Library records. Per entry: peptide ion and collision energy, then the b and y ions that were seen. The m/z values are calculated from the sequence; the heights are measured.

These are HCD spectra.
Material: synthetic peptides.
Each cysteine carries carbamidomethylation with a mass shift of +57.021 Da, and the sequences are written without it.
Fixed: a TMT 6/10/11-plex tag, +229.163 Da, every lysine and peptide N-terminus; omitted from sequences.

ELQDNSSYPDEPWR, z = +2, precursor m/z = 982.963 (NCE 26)
175.119;11 <y1>
359.213;22 <b1>
458.251;44 <y3>
472.297;13 <b2>
587.294;100 <y4>
600.355;12 <b3>
702.321;2 <y5>
715.382;48 <b4>
799.373;22 <y6>
829.425;7 <b5>
916.457;6 <b6>
962.437;7 <y7>
1003.489;11 <b7>
1049.469;5 <y8>
1136.501;6 <y9>
1166.553;30 <b8>
1250.544;33 <y10>
1263.605;1 <b9>
1365.571;9 <y11>
1378.632;62 <b10>
1493.629;8 <y12>
1507.675;23 <b11>
1606.713;9 <y13>
1790.807;2 <b13>

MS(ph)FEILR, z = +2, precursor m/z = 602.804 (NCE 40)
175.119;100 <y1>
288.203;17 <y2>
361.211;20 <b1>
401.287;37 <y3>
528.209;4 <b2>
530.330;6 <y4>
677.398;38 <y5>
804.320;16 <b4>
917.404;9 <b5>

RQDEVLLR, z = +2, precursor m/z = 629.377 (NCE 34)
175.119;100 <y1>
288.203;7 <y2>
379.703;7 <b4^2>
386.271;19 <b1>
401.287;4 <y3>
429.238;13 <b5^2>
485.780;19 <b6^2>
500.355;29 <y4>
514.330;5 <b2>
542.322;25 <b7^2>
744.425;3 <y6>
758.399;15 <b4>
857.468;5 <b5>
872.484;14 <y7>
970.552;11 <b6>
1083.636;19 <b7>

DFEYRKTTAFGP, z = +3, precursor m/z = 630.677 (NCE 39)
116.071;80 <y1>
173.092;100 <y2>
320.160;7 <y3>
345.197;46 <b1>
470.740;6 <b5^2>
475.779;2 <y7^2>
492.266;18 <b2>
553.830;2 <y8^2>
621.308;46 <b3>
635.361;35 <y9^2>
699.893;4 <b7^2>
750.417;5 <b8^2>
773.417;16 <y11^2>
784.371;5 <b4>
785.935;6 <b9^2>
859.469;7 <b10^2>
887.980;2 <b11^2>
940.473;3 <b5>
950.551;2 <y7>

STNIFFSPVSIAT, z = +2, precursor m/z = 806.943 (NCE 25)
191.103;5 <y2>
304.187;1 <y3>
391.219;3 <y4>
532.293;3 <b3>
587.340;9 <y6>
645.377;20 <b4>
674.372;6 <y7>
792.445;22 <b5>
939.514;49 <b6>
968.509;2 <y9>
1026.546;100 <b7>
1222.667;16 <b9>
1309.699;11 <b10>
1422.783;5 <b11>